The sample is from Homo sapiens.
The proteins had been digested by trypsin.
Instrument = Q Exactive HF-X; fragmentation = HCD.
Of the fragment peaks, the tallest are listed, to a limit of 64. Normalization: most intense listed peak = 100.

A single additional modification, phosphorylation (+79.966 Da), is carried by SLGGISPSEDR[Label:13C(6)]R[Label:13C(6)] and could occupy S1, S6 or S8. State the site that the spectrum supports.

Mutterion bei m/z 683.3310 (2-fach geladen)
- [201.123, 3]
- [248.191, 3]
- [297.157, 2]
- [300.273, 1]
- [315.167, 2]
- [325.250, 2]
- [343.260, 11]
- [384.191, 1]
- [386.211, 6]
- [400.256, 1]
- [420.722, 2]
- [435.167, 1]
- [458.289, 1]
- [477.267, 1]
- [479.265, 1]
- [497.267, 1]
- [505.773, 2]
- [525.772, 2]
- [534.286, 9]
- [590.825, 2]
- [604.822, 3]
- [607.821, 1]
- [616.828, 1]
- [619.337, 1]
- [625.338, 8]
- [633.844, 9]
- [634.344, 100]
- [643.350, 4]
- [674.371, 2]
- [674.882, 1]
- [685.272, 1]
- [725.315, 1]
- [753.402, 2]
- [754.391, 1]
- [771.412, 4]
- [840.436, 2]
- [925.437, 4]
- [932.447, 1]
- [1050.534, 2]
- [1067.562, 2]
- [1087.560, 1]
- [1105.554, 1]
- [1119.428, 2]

Site: S6. Peptide: SLGGIS[Phospho]PSEDR[Label:13C(6)]R[Label:13C(6)]. S6 accounts for y6²⁺ at 386.211, y5 at 674.371 and y6 at 771.412, which S8 cannot do. Looking at b2 at 201.123 and b4 at 315.167, the match is with S6, not with S1.

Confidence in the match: 99%
Peak labels:
343.260	y2
458.289	y3
674.371	y5
771.412	y6
386.211	y6²⁺
201.123	b2
315.167	b4
325.250	y2-H2O
753.402	y6-H2O
754.391	y6-NH3
840.436	y7-H3PO4
420.722	y7-H3PO4²⁺
477.267	y8-H3PO4²⁺
505.773	y9-H3PO4²⁺
1067.562	y10-H3PO4
534.286	y10-H3PO4²⁺
590.825	y11-H3PO4²⁺
297.157	b4-H2O
497.267	b6-H3PO4
925.437	b10-H3PO4
1087.560	b11-H3PO4
634.344	precursor-H3PO4²⁺
435.167	internal GIS[Phospho]P